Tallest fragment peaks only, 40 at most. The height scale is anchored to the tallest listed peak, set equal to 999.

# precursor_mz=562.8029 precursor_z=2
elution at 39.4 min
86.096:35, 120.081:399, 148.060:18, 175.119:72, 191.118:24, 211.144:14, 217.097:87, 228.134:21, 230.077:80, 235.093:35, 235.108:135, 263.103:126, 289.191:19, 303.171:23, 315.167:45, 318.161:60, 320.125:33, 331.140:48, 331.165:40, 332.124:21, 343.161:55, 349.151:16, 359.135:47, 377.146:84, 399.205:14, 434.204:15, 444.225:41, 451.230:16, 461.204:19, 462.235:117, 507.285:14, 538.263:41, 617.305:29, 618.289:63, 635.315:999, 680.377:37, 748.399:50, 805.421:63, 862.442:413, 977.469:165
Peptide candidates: unidentified

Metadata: Sample species: Prevotella intermedia ATCC 25611 = DSM 20706. Sample details: strain: ATCC 25611. Protein cleavage by trypsin. Acquired on Orbitrap Fusion Lumos.